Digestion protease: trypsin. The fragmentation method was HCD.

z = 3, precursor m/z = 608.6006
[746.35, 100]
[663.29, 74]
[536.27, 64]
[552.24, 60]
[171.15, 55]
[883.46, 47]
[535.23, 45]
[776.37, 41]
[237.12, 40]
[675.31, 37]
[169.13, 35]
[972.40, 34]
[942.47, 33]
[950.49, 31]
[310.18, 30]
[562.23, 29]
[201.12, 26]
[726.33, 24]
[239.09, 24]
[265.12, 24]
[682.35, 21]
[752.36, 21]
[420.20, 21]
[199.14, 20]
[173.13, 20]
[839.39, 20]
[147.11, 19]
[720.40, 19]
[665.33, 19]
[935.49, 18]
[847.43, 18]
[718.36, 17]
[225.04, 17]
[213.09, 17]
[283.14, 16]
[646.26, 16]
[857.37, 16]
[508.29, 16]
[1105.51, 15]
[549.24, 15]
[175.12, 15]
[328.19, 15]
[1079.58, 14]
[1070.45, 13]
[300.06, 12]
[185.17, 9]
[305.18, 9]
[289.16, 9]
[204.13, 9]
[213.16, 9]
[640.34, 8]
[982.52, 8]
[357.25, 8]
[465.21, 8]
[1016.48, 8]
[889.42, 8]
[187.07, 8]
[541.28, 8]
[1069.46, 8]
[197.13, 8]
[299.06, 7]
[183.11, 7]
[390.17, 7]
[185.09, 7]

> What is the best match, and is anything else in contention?
VTEC[Carbamidomethyl]ASAEEALNEMNR (very high)

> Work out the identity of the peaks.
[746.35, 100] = ?
[663.29, 74] = y5
[536.27, 64] = ?
[552.24, 60] = ?
[171.15, 55] = ?
[883.46, 47] = ?
[535.23, 45] = ?
[776.37, 41] = y6
[237.12, 40] = ?
[675.31, 37] = ?
[169.13, 35] = ?
[972.40, 34] = ?
[942.47, 33] = ?
[950.49, 31] = ?
[310.18, 30] = ?
[562.23, 29] = ?
[201.12, 26] = b2
[726.33, 24] = ?
[239.09, 24] = ?
[265.12, 24] = ?
[682.35, 21] = ?
[752.36, 21] = ?
[420.20, 21] = y3
[199.14, 20] = ?
[173.13, 20] = a2
[839.39, 20] = ?
[147.11, 19] = ?
[720.40, 19] = ?
[665.33, 19] = ?
[935.49, 18] = ?
[847.43, 18] = ?
[718.36, 17] = ?
[225.04, 17] = ?
[213.09, 17] = ?
[283.14, 16] = ?
[646.26, 16] = y5-NH3
[857.37, 16] = ?
[508.29, 16] = ?
[1105.51, 15] = y9
[549.24, 15] = y4
[175.12, 15] = y1
[328.19, 15] = ?
[1079.58, 14] = ?
[1070.45, 13] = ?
[300.06, 12] = ?
[185.17, 9] = ?
[305.18, 9] = ?
[289.16, 9] = y2
[204.13, 9] = ?
[213.16, 9] = ?
[640.34, 8] = ?
[982.52, 8] = ?
[357.25, 8] = ?
[465.21, 8] = ?
[1016.48, 8] = ?
[889.42, 8] = ?
[187.07, 8] = ?
[541.28, 8] = ?
[1069.46, 8] = ?
[197.13, 8] = ?
[299.06, 7] = ?
[183.11, 7] = b2-H2O
[390.17, 7] = ?
[185.09, 7] = ?

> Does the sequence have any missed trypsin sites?
No site was missed.